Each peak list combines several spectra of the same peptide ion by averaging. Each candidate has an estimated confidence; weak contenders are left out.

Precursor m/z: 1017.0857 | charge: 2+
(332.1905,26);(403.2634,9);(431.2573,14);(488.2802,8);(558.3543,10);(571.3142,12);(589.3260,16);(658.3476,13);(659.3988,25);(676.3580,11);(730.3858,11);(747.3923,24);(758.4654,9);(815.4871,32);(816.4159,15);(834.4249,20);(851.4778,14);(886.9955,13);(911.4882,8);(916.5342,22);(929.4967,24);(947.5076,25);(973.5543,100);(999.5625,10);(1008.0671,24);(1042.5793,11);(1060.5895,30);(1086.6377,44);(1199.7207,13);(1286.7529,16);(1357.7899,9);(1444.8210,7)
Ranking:
1. LFAVGTSASLIGTGVTNALIK 99%
Mods: none
Formula: C92H157N23O28
Calculated monoisotopic mass: 2032.1568 Da
Explained intensity: 95%
Cleavages seen: 15 of 20
Stretches of unproven order: L1-F2, N17-K21
Labelled peaks:
(332.1905,26) (b3+);(403.2634,9) (a4+);(431.2573,14) (b4+);(488.2802,8) (b5+);(558.3543,10) (y5+);(571.3142,12) (b6-H2O+);(589.3260,16) (b6+);(658.3476,13) (b7-H2O+);(659.3988,25) (y6+);(676.3580,11) (b7+);(730.3858,11) (none);(747.3923,24) (b8+);(758.4654,9) (y7+);(815.4871,32) (y8+);(816.4159,15) (b9-H2O+);(834.4249,20) (b9+);(851.4778,14) (y18++);(886.9955,13) (y19++);(911.4882,8) (none);(916.5342,22) (y9+);(929.4967,24) (b10-H2O+);(947.5076,25) (b10+);(973.5543,100) (y10+);(999.5625,10) (none);(1008.0671,24) (prec-H2O++);(1042.5793,11) (b11-H2O+);(1060.5895,30) (b11+);(1086.6377,44) (y11+);(1199.7207,13) (y12+);(1286.7529,16) (y13+);(1357.7899,9) (y14+);(1444.8210,7) (y15+)

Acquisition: The biological material was derived from Zea mays. Fragmentation was done with CID.